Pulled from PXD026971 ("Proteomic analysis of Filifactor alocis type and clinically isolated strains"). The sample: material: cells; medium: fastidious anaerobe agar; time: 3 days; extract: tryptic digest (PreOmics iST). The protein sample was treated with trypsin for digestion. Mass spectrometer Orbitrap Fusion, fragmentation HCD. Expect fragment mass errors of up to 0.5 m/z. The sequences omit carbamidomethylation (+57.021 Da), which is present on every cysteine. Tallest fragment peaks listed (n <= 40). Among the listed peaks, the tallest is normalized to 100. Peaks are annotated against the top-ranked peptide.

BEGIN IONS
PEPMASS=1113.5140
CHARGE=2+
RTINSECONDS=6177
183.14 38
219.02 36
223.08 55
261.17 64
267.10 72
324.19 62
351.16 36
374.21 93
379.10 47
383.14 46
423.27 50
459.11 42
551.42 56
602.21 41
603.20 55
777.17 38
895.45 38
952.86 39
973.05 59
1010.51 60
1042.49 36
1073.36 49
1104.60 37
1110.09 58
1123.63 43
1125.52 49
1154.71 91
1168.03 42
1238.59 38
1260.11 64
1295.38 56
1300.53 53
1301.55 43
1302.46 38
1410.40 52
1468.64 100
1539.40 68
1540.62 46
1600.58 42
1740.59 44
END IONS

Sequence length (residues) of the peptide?
The peptide has 19 residues.

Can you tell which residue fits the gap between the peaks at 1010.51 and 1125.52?
Subtraction gives 115.01, which matches the residue mass of aspartate (D) (115.03).

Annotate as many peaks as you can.
* 351.16 = y3
* 1010.51 = y8
* 1125.52 = y9
* 1238.59 = y10
* 1295.38 = y11
* 1410.40 = y12
* 1539.40 = y13
* 261.17 = b2
* 374.21 = b3
* 1104.60 = prec-H2O(2+)

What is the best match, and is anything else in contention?
YPIISIEDGLDENDWDGFK (very high, 99%)

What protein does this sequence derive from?
Enolase (eno, D6GSK6), residues 280 to 298.

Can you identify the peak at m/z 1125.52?
That's y9 at m/z 1125.52, in other words the last 9 residues (DENDWDGFK), charge 1+.

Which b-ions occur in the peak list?
b2 and b3.

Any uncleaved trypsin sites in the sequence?
Zero.